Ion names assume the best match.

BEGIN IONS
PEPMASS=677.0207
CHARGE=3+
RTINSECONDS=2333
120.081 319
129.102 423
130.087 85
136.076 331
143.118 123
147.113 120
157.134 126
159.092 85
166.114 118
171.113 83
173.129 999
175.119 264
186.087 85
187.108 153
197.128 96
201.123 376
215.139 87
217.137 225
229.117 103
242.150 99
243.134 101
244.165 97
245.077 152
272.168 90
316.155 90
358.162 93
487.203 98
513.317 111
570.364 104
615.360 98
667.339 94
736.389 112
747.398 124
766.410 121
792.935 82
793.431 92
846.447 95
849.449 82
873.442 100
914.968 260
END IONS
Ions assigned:
* 147.113 = y1 +K
* 244.165 = y2 +P
* 615.360 = y6
* 873.442 = y8 +EE
* 736.389 = y13 2+
* 792.935 = y14 2+ +L
* 914.968 = y16 2+ +DE
* 201.123 = b2 +SL
* 316.155 = b3 +D
* 129.102 = y1-H2O
* 130.087 = y1-NH3
* 173.129 = a2
* 358.162 = int(LDE)
* 487.203 = int(DELE)
* 793.431 = y14 2+ M+1
Putative peptide: SLDELEVIEKEEAGSRPK [90%]
Modified residues: none; Chemical formula: C86H145N23O33; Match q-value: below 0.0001; Observed mass: 2028.040 Da; Peptide ends: one end was not made by the enzyme

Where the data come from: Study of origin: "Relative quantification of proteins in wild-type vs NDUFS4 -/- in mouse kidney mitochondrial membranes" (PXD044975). Source organism: Mus musculus. Conditions of this sample: material: kidney mitochondrial membranes; genotype: wild type; health: healthy; time: age 4-5 weeks. Proteolysis was carried out with trypsin. For these measurements the instrument was Q Exactive HF and fragmentation was done by HCD.